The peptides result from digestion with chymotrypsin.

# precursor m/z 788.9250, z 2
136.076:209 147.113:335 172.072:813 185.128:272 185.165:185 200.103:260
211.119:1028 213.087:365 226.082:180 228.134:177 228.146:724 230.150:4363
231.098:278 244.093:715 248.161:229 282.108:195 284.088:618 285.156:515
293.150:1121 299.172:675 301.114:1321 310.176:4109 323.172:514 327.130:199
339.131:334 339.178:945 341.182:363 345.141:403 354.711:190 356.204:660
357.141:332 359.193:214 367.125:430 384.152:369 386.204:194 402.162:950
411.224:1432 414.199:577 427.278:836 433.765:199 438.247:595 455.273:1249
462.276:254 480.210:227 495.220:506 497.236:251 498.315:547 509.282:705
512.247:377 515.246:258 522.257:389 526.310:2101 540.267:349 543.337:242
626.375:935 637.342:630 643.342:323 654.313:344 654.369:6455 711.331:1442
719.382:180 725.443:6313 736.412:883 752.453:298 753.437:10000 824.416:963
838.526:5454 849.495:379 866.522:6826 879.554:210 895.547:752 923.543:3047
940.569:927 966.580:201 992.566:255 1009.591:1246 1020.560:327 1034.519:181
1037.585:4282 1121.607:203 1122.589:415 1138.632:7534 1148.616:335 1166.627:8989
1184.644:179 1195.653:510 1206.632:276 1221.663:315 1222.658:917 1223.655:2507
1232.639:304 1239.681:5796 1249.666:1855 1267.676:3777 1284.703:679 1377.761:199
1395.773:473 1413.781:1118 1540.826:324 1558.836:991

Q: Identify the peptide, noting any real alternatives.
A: {"ARQVAQVIGNETKY": "99%"}

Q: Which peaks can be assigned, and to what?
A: Imm-Y 136.076; internal GN 172.072; internal AQ 200.103; b2-NH3 211.119; internal ET-H2O 213.087; internal NE-H2O 226.082; internal QV 228.134; b2 228.146; internal TK 230.150; internal ET 231.098; internal NE 244.093; internal IGN 285.156; y2-NH3 293.150; internal QVA 299.172; internal GNE 301.114; y2 310.176; internal NET-H2O 327.130; b3-NH3 339.178; internal ETK-H2O 341.182; internal NET 345.141; b3 356.204; internal ETK 359.193; internal GNET 402.162; y3 411.224; internal IGNE 414.199; a4 427.278; b8 2+ 433.765; b4-NH3 438.247; b4 455.273; b9 2+ 462.276; a5 498.315; b5-NH3 509.282; y4-H2O 522.257; b5 526.310; y4 540.267; a6 626.375; b6-NH3 637.342; y5 654.313; b6 654.369; y6 711.331; a7 725.443; b7-NH3 736.412; b7 753.437; y7 824.416; a8 838.526; b8-NH3 849.495; b8 866.522; a9 895.547; b9 923.543; a10 1009.591; b10-NH3 1020.560; y9-NH3 1034.519; b10 1037.585; y10 1122.589; a11 1138.632; b11-H2O 1148.616; b11 1166.627; a12 1239.681; b12-H2O 1249.666; b12 1267.676; b13-H2O 1377.761; b13 1395.773